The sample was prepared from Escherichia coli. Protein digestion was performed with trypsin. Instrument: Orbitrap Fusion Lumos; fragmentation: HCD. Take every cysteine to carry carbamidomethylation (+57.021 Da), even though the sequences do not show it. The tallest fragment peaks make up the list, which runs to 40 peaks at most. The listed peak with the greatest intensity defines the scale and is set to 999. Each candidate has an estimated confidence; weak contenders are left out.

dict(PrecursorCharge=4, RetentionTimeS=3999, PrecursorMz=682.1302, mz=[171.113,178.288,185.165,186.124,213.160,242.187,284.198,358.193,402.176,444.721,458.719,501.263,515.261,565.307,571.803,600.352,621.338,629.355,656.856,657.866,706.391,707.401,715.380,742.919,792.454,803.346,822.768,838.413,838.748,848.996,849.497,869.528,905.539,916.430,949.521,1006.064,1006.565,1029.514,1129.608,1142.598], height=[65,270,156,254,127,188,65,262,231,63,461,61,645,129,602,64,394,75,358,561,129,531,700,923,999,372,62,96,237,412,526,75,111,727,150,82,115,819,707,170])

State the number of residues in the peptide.
It contains 25 residues.

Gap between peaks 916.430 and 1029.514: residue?
The spacing comes out at 113.084. That corresponds to leucine or isoleucine (L/I), residue mass 113.084.

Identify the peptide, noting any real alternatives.
HHVENADLLIVAVGKPGFIPGDWIK
Est. probability: 99%

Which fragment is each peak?
715.380 → y6
358.193 → y6²⁺
1129.608 → y10
565.307 → y10²⁺
629.355 → y11²⁺
657.866 → y12²⁺
707.401 → y13²⁺
742.919 → y14²⁺
792.454 → y15²⁺
848.996 → y16²⁺
905.539 → y17²⁺
803.346 → b7
402.176 → b7²⁺
916.430 → b8
458.719 → b8²⁺
1029.514 → b9
515.261 → b9²⁺
1142.598 → b10
571.803 → b10²⁺
621.338 → b11²⁺
656.856 → b12²⁺
706.391 → b13²⁺
949.521 → b18²⁺
1006.064 → b19²⁺
822.768 → b23³⁺
242.187 → y2-H2O
171.113 → internal VA
185.165 → internal IV-CO
186.124 → internal GK
213.160 → internal IV
284.198 → internal IVA
849.497 → y16²⁺ isotope
1006.565 → b19²⁺ isotope

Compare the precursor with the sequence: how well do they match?
We calculate m/z 682.1261, so the error is +6.1 ppm.

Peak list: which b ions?
b7, b8, b9, b10, b11, b12, b13, b18, b19 and b23.

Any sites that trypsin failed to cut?
None.